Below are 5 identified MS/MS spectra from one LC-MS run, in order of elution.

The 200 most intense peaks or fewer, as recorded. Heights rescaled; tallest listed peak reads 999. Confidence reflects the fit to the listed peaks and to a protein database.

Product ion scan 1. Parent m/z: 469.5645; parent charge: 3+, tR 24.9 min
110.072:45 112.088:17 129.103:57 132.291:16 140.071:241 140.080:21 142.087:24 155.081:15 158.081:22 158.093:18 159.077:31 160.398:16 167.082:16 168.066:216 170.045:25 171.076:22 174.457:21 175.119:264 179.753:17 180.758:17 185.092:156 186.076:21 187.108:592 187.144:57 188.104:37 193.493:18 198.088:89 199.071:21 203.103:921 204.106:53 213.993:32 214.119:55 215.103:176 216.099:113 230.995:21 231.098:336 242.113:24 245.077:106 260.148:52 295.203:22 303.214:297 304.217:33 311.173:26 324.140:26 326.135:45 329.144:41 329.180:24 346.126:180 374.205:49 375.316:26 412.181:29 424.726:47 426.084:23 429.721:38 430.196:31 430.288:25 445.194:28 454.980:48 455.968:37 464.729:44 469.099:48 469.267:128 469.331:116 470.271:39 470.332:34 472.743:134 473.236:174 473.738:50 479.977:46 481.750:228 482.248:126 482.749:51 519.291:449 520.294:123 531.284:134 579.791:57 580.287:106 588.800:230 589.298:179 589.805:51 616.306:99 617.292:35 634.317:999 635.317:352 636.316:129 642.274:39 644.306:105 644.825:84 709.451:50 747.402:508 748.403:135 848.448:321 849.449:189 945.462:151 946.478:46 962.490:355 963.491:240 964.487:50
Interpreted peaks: 634.317 is y5 | 203.103 is a2 | 187.108 is DV-CO internal | 747.402 is y6 | 519.291 is y4 | 962.490 is y8 | 635.317 is y5 iso1 | 231.098 is b2 | 848.448 is y7 | 303.214 is y2 | 175.119 is y1 | 963.491 is y8 iso1 | 588.800 is y10++ | 481.750 is y8++ | 849.449 is y7 iso1 | 346.126 is b3 | 589.298 is y10++ iso1 | 215.103 is DV internal | 473.236 is y8-NH3++ | 945.462 is y8-NH3 | 748.403 is y6 iso1 | 472.743 is y8-H2O++ | 531.284 is y9++ | 636.316 is y5 iso2 | 482.248 is y8++ iso1 | 520.294 is y4 iso1 | 216.099 is NT internal | 245.077 is ED internal | 580.287 is y10-NH3++ | 616.306 is y5-H2O | 198.088 is NT-H2O internal | 579.791 is y10-H2O++ | 214.119 is VN internal | 204.106 is a2 iso1 | 260.148 is y4++ | 482.749 is y8++ iso2 | 589.805 is y10++ iso2 | 964.487 is y8 iso2 | 473.738 is y8-NH3++ iso1 | 374.205 is y6++ | 424.726 is y7++ | 329.144 is DVN internal | 642.274 is b6-H2O | 188.104 is NT-CO internal | 617.292 is y5-NH3 | 304.217 is y2 iso1 | 430.196 is DVNT internal | 445.194 is b4 | 311.173 is NTL-H2O internal | 329.180 is NTL internal | 158.093 is y1-NH3 | 112.088 is immonium R-NH3
Proposed peptides:
- TEDVNTLDSEKR - very high, 99%
Calculated mass: 1405.6685 Da
Observed mass: 1405.672 Da

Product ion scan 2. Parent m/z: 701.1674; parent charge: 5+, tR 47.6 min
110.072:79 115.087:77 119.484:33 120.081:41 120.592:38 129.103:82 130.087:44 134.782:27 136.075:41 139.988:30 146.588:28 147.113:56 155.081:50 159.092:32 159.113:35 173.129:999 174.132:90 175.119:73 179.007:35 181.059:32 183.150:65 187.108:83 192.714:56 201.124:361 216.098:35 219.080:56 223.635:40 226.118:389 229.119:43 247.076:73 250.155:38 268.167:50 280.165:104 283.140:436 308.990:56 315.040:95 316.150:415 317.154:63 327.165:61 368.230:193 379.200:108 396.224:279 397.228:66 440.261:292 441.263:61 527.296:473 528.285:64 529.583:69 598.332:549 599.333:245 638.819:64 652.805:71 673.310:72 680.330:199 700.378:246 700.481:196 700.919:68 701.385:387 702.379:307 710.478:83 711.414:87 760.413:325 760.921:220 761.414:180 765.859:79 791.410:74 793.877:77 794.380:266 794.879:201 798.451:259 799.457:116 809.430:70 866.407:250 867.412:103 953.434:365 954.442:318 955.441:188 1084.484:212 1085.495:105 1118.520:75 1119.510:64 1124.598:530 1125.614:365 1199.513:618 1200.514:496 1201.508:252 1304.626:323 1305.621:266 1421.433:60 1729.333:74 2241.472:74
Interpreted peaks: 598.332 is y6 | 1124.598 is y11 | 527.296 is y5 | 283.140 is PQG internal | 226.118 is b3-H2O | 760.413 is y15++ | 1304.626 is b13 | 440.261 is y4 | 396.224 is QGPL internal | 1305.621 is b13 iso1 | 798.451 is y8 | 599.333 is y6 iso1 | 760.921 is y15++ iso1 | 799.457 is y8 iso1 | 711.414 is y7 | 187.108 is b2 | 110.072 is immonium H | 793.877 is b16++ | 1118.520 is b11-H2O | 175.119 is y1 | 652.805 is b13++ | 397.228 is QGPL internal iso1 | 441.263 is y4 iso1 | 327.165 is PTQ internal | 268.167 is GPL internal | 159.113 is a2
Proposed peptides:
- VSGEEELHTGPPAPQGPLSVPQGLPTQSLASPPAR - high, 90%
Calculated mass: 3500.7900 Da
Observed mass: 3500.801 Da

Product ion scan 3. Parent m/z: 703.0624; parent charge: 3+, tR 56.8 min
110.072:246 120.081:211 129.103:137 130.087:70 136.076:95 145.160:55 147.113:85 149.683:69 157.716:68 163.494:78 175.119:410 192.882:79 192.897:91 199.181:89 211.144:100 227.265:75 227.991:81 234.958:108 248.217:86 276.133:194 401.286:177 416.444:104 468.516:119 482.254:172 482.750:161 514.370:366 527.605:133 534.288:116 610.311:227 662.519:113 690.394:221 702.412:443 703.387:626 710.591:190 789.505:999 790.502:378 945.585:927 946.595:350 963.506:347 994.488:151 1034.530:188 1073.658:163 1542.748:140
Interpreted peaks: 789.505 is y6 | 945.585 is y8 | 175.119 is y1 | 790.502 is y6 iso1 | 514.370 is y4 | 946.595 is y8 iso1 | 963.506 is b10 | 110.072 is immonium H | 610.311 is b13++ | 690.394 is b7 | 120.081 is immonium F | 276.133 is FQ internal | 1034.530 is b11 | 401.286 is y3 | 482.254 is b10++ | 1073.658 is y9 | 211.144 is PL internal
Proposed peptides:
- TPLHAAVSADAQGVFQILIR - high, 90%
Calculated mass: 2106.1586 Da
Observed mass: 2106.165 Da

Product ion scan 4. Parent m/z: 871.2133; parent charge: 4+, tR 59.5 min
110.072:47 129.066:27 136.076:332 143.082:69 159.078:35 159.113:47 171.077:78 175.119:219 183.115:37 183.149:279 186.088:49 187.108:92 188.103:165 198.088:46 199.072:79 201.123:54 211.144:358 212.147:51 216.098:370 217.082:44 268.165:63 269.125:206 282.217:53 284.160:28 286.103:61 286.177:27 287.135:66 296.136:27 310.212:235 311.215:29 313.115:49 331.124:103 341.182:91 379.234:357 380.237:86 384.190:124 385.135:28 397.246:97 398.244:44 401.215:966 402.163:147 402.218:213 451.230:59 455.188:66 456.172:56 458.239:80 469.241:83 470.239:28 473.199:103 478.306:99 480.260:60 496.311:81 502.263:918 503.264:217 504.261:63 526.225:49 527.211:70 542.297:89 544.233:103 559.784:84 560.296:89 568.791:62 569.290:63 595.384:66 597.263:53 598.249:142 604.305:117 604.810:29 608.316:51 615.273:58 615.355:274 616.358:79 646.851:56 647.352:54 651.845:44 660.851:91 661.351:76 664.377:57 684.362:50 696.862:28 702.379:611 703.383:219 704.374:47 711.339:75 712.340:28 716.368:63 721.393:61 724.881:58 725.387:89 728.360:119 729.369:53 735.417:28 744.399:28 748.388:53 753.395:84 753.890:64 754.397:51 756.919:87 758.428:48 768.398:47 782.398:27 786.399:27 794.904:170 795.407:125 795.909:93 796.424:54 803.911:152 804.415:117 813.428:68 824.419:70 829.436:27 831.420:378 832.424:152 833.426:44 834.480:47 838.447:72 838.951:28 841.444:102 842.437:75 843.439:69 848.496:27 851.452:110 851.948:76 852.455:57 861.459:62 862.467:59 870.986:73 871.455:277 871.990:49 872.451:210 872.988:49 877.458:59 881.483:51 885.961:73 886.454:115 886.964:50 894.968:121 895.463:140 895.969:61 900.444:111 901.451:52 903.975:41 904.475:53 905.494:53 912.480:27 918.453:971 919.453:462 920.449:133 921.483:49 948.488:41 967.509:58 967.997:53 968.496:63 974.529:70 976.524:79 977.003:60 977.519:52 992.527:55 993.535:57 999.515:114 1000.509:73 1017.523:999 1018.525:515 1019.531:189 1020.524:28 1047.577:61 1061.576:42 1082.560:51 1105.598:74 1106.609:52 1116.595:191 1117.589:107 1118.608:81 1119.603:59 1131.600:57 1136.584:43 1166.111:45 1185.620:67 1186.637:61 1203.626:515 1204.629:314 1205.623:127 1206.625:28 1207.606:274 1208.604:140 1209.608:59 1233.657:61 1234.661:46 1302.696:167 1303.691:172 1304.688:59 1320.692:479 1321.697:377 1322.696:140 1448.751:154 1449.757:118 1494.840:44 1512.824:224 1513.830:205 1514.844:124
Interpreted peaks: 1017.523 is y9 | 918.453 is y8 | 401.215 is y3 | 502.263 is y4 | 702.379 is y6 | 1018.525 is y9 iso1 | 1203.626 is y11 | 1320.692 is b14 | 919.453 is y8 iso1 | 831.420 is y7 | 1321.697 is b14 iso1 | 216.098 is b2 | 211.144 is PL internal | 136.076 is immonium Y | 1204.629 is y11 iso1 | 183.149 is PL-CO internal | 615.355 is y5 | 1207.606 is b13 | 310.212 is PLV internal | 1512.824 is y14 | 703.383 is y6 iso1 | 175.119 is y1 | 503.264 is y4 iso1 | 402.218 is y3 iso1 | 1513.830 is y14 iso1 | 1116.595 is y10 | 1019.531 is y9 iso2 | 1303.691 is y12 iso1 | 794.904 is b17-H2O++ | 1302.696 is y12 | 188.103 is a2 | 1448.751 is b15 | 832.424 is y7 iso1 | 803.911 is b17++ | 402.163 is b4 | 598.249 is b7-NH3 | 1208.604 is b13 iso1 | 895.463 is b19-H2O++ iso1 | 1322.696 is b14 iso2 | 920.449 is y8 iso2 | 1205.623 is y11 iso2 | 795.407 is b17-H2O++ iso1 | 384.190 is y3-NH3 | 1514.844 is y14 iso2 | 894.968 is b19-H2O++ | 728.360 is b8 | 1449.757 is b15 iso1 | 804.415 is b17++ iso1 | 604.305 is b13++ | 999.515 is b11 | 900.444 is y8-H2O | 851.452 is b18-H2O++ | 1117.589 is y10 iso1 | 331.124 is b3 | 544.233 is b6 | 473.199 is b5 | 841.444 is b9 | 397.246 is PLVS internal | 795.909 is b17-H2O++ iso2 | 187.108 is VS internal | 660.851 is b14++ | 725.387 is b15++ iso1 | 756.919 is y14++ | 753.395 is b16++ | 559.784 is b12-H2O++ | 496.311 is PLVSV internal | 199.072 is b2-NH3 | 616.358 is y5 iso1 | 661.351 is b14++ iso1 | 851.948 is b18-H2O++ iso1 | 711.339 is b8-NH3 | 838.447 is y15++ | 824.419 is b9-NH3 | 527.211 is b6-NH3 | 143.082 is AA internal | 1185.620 is y11-H2O | 287.135 is y2-NH3 | 455.188 is b5-H2O | 595.384 is PLVSVV internal | 753.890 is b16++ iso1 | 569.290 is b12++ iso1 | 716.368 is b15-NH3++ | 268.165 is VSV-H2O internal | 568.791 is b12++ | 895.969 is b19-H2O++ iso2 | 1233.657 is y23-NH3++ | 977.003 is b20-NH3++ | 1209.608 is b13 iso2 | 1304.688 is y12 iso2 | 724.881 is b15++ | 615.273 is b7 | 852.455 is b18-H2O++ iso2 | 1131.600 is b23-NH3++ | 456.172 is b5-NH3 | 201.123 is LS internal | 597.263 is b7-H2O | 904.475 is b19++ iso1 | 729.369 is b8 iso1 | 901.451 is y8-H2O iso1 | 754.397 is b16++ iso2 | 212.147 is PL internal iso1 | 684.362 is y6-H2O | 186.088 is QG internal | 313.115 is b3-H2O | 526.225 is b6-H2O | 159.113 is VS-CO internal | 110.072 is immonium H | 198.088 is b2-H2O | 217.082 is TD internal | 651.845 is y12++ | 833.426 is y7 iso2 | 1136.584 is b12 | 903.975 is b19++ | 183.115 is LS-H2O internal | 159.078 is AS internal | 311.215 is PLV internal iso1 | 604.810 is b13++ iso1 | 712.340 is b8-NH3 iso1 | 838.951 is y15++ iso1 | 1206.625 is y11 iso3 | 385.135 is b4-NH3 | 296.136 is ASH internal | 829.436 is y15-H2O++ | 286.177 is VSV internal | 912.480 is b10
Proposed peptides:
- NTDAAAALLASHAIQGTLSYPLVSVVSESLTPER - very high, 99%
Calculated mass: 3480.8100 Da
Observed mass: 3480.824 Da

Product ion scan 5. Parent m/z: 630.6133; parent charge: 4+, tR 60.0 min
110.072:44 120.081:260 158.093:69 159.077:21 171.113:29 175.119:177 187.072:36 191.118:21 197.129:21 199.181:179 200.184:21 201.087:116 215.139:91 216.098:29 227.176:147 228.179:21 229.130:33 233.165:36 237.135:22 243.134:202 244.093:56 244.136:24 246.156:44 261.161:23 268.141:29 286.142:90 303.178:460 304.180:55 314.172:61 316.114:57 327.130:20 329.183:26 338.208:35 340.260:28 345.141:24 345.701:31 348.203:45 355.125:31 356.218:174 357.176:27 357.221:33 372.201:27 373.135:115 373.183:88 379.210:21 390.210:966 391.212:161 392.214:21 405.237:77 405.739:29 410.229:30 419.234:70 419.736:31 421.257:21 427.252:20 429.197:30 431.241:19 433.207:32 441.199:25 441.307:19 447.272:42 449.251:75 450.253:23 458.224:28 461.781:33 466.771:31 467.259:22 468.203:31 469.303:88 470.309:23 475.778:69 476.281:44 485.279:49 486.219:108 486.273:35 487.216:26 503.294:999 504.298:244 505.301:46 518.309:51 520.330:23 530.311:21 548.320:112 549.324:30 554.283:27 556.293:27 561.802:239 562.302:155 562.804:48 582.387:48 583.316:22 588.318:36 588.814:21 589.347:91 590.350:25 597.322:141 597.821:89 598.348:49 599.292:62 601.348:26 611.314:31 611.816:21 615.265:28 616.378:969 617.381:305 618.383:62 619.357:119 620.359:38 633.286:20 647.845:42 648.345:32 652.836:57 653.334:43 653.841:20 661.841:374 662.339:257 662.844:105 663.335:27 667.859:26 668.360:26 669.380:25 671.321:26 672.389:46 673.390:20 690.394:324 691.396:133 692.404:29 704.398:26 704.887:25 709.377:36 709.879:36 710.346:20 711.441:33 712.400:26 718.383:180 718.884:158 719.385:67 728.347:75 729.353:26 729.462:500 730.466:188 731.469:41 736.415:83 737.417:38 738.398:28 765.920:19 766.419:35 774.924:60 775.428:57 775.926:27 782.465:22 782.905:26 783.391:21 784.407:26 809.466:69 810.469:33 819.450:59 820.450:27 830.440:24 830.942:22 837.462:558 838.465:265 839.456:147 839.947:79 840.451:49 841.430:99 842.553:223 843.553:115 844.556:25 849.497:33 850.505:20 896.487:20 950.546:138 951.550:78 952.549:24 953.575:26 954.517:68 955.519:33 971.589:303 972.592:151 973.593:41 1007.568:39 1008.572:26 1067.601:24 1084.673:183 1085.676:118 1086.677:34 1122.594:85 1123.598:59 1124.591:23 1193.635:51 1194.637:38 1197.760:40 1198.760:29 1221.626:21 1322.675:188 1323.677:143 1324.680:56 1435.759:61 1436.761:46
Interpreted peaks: 503.294 is y5 | 616.378 is y6 | 390.210 is y4 | 837.462 is b8 | 729.462 is y7 | 303.178 is y3 | 661.841 is b13++ | 690.394 is b7 | 617.381 is y6 iso1 | 971.589 is y9 | 838.465 is b8 iso1 | 120.081 is immonium F | 662.339 is b13++ iso1 | 504.298 is y5 iso1 | 561.802 is b11++ | 842.553 is y8 | 243.134 is EI internal | 730.466 is y7 iso1 | 1322.675 is b13 | 1084.673 is y10 | 718.383 is b14++ | 199.181 is II-CO internal | 175.119 is y1 | 356.218 is EII internal | 391.212 is y4 iso1 | 718.884 is b14++ iso1 | 562.302 is b11++ iso1 | 972.592 is y9 iso1 | 227.176 is II internal | 1323.677 is b13 iso1 | 597.322 is b12++ | 950.546 is b9 | 691.396 is b7 iso1 | 619.357 is b6 | 1085.676 is y10 iso1 | 201.087 is AE internal | 373.135 is GDAE internal | 843.553 is y8 iso1 | 548.320 is b5 | 662.844 is b13++ iso2 | 215.139 is EI-CO internal | 589.347 is PLHVAA internal | 286.142 is LGD internal | 597.821 is b12++ iso1 | 469.303 is IIEL internal | 373.183 is y4-NH3 | 1122.594 is b11 | 951.550 is b9 iso1 | 449.251 is b4 | 419.234 is b8++ | 158.093 is y1-NH3 | 475.778 is b9++ | 809.466 is a8 | 719.385 is b14++ iso2 | 618.383 is y6 iso2 | 314.172 is AEI internal | 1435.759 is b14 | 774.924 is b15++ | 1123.598 is b11 iso1 | 819.450 is b8-H2O | 316.114 is DAE internal | 775.428 is b15++ iso1 | 652.836 is b13-H2O++ | 244.093 is GDA internal | 1324.680 is b13 iso2 | 304.180 is y3 iso1 | 518.309 is PLHVA internal | 1193.635 is b12 | 485.279 is y5-H2O | 562.804 is b11++ iso2 | 672.389 is b7-H2O | 1436.761 is b14 iso1 | 505.301 is y5 iso2 | 348.203 is PLH internal | 110.072 is immonium H | 246.156 is y2 | 476.281 is b9++ iso1 | 653.334 is b13-H2O++ iso1 | 447.272 is PLHV internal | 973.593 is y9 iso2 | 731.469 is y7 iso2 | 1197.760 is y11 | 1007.568 is b10 | 1194.637 is b12 iso1 | 620.359 is b6 iso1 | 588.318 is b12-H2O++ | 709.377 is b14-H2O++ | 187.072 is DA internal | 709.879 is b14-H2O++ iso1 | 233.165 is FL-CO internal | 766.419 is b15-H2O++ iso1 | 338.208 is EII-H2O internal | 1086.677 is y10 iso2 | 810.469 is a8 iso1 | 229.130 is y2-NH3 | 357.221 is EII internal iso1 | 433.207 is FLGD internal | 466.771 is b9-H2O++ | 419.736 is b8++ iso1 | 345.701 is b7++ | 410.229 is b8-H2O++ | 549.324 is b5 iso1 | 429.197 is DAEI internal | 692.404 is b7 iso2 | 1198.760 is y11 iso1 | 216.098 is SGA internal | 171.113 is a2 | 340.260 is LLI internal | 372.201 is y4-H2O | 775.926 is b15++ iso2 | 357.176 is LGDA internal | 820.450 is b8-H2O iso1 | 1008.572 is b10 iso1 | 953.575 is y9-H2O | 329.183 is LSGA internal | 601.348 is b6-H2O | 590.350 is PLHVAA internal iso1 | 844.556 is y8 iso2 | 952.549 is b9 iso2 | 244.136 is EI internal iso1 | 830.440 is b16-H2O++ | 450.253 is b4 iso1 | 261.161 is FL internal | 470.309 is IIEL internal iso1 | 830.942 is b16-H2O++ iso1 | 237.135 is HV internal | 159.077 is DA-CO internal | 379.210 is HVAA internal | 421.257 is a4 | 228.179 is II internal iso1 | 392.214 is y4 iso2 | 200.184 is II-CO internal iso1 | 530.311 is b5-H2O | 588.814 is b12-H2O++ iso1 | 427.252 is AEII internal | 653.841 is b13-H2O++ iso2 | 673.390 is b7-H2O iso1 | 765.920 is b15-H2O++ | 431.241 is b4-H2O
Proposed peptides:
- TPLHVAAFLGDAEIIELLILSGAR - very high, 99%
Calculated mass: 2518.4159 Da
Observed mass: 2518.424 Da

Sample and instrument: The sample is from Homo sapiens. The digest was prepared with trypsin. Precursors were fragmented using HCD.